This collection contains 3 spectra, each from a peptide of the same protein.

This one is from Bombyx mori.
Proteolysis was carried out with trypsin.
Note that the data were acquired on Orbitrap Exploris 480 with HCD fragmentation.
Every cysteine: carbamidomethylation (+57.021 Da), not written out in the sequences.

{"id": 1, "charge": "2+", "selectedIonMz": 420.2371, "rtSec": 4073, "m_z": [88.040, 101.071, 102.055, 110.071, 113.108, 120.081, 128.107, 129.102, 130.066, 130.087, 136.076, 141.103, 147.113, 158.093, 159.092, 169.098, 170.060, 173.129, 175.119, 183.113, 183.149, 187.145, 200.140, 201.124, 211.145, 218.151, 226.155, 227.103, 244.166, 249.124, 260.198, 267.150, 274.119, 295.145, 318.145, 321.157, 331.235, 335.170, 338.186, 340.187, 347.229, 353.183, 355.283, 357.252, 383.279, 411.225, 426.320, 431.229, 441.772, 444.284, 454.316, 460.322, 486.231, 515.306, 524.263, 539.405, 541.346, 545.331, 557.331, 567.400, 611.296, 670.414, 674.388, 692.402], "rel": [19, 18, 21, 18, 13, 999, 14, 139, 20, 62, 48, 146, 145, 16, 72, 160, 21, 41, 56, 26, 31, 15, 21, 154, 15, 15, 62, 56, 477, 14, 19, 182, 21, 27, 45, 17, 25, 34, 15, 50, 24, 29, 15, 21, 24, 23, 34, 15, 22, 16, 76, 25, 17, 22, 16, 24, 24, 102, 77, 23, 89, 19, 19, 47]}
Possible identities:
* FFTSIPK (prob. 0.99)
Peak identities: 120.08 -> imm. F | 244.17 -> y2 | 267.15 -> a2 | 201.12 -> internal-SI | 147.11 -> y1 | 129.10 -> y1-H2O | 545.33 -> y5 | 226.16 -> y2-H2O | 130.09 -> y1-NH3 | 692.40 -> y6 | 173.13 -> internal-SI-CO | 183.15 -> internal-IP-CO | 295.15 -> b2 | 183.11 -> internal-SI-H2O | 357.25 -> y3 | 674.39 -> y6-H2O | 444.28 -> y4 | 211.15 -> internal-IP | 249.12 -> internal-FT

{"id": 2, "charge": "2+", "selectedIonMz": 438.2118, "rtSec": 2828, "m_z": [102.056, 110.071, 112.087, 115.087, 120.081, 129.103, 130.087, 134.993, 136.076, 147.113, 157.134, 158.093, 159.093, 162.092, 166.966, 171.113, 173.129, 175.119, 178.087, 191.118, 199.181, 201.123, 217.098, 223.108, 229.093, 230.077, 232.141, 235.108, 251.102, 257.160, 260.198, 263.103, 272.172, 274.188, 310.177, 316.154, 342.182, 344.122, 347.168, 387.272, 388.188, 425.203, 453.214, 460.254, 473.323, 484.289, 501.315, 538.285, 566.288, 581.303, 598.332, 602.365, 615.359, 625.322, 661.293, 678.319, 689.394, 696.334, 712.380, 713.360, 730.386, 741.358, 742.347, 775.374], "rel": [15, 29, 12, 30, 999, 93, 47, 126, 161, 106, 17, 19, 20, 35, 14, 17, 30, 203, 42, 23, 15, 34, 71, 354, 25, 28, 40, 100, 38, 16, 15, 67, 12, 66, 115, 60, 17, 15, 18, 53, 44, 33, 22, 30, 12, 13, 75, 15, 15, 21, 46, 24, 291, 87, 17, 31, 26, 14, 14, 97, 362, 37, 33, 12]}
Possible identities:
* SYSLDYK (prob. 0.98)
Peak identities: 223.11 -> a2 | 136.08 -> imm. Y | 310.18 -> y2 | 147.11 -> y1 | 129.10 -> y1-H2O | 625.32 -> y5 | 130.09 -> y1-NH3 | 251.10 -> b2 | 425.20 -> y3 | 538.29 -> y4

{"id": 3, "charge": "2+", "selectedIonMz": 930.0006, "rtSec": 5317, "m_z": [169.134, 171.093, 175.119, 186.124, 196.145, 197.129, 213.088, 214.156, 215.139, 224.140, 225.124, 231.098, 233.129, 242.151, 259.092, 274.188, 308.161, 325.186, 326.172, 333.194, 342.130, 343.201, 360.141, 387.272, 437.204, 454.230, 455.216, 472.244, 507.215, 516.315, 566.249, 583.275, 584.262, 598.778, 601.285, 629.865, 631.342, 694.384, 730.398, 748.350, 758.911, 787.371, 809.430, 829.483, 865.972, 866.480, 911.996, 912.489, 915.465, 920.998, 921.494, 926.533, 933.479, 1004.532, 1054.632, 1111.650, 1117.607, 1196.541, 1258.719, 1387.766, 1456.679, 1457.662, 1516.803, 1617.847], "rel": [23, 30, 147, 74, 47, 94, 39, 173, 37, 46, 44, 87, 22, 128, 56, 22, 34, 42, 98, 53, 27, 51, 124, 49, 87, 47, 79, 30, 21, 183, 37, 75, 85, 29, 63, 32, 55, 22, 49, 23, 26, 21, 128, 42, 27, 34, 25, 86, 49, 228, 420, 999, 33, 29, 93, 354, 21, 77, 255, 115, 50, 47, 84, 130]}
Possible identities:
* QLTEEFGKPVVDELVR (prob. 0.99)
Peak identities: 926.53 -> y8 | 921.49 -> parent-NH3++ | 1111.65 -> y10 | 1258.72 -> y11 | 921.00 -> parent-H2O++ | 516.32 -> y4 | 214.16 -> a2 | 175.12 -> y1 | 1617.85 -> y14 | 809.43 -> y14++ | 242.15 -> b2 | 360.14 -> internal-TEE | 1387.77 -> y12 | 326.17 -> b3-NH3 | 197.13 -> internal-PV | 1054.63 -> y9 | 231.10 -> internal-TE | 584.26 -> b5-NH3 | 1516.80 -> y13 | 455.22 -> b4-NH3 | 583.28 -> b5-H2O | 186.12 -> internal-GK | 601.29 -> b5 | 259.09 -> internal-EE | 631.34 -> y5 | 333.19 -> internal-FGK | 343.20 -> b3 | 915.47 -> b8-H2O | 387.27 -> y3 | 454.23 -> b4-H2O | 224.14 -> b2-H2O | 225.12 -> b2-NH3 | 829.48 -> y7 | 325.19 -> b3-H2O | 213.09 -> internal-TE-H2O | 215.14 -> internal-LT | 866.48 -> y15++ 13C | 933.48 -> b8 | 629.87 -> y11++ | 472.24 -> b4 | 865.97 -> y15++ | 342.13 -> internal-TEE-H2O | 758.91 -> y13++ | 748.35 -> b6 | 169.13 -> internal-PV-CO | 694.38 -> y12++ | 274.19 -> y2 | 787.37 -> b7-H2O

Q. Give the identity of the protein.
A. Juvenile hormone binding protein (101736376, A0A8R2AR89).

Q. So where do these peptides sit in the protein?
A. SYSLDYK (166-172), QLTEEFGKPVVDELVR (205-220), FFTSIPK (229-235).

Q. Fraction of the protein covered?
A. 12% of the protein: 30 of 241 residues.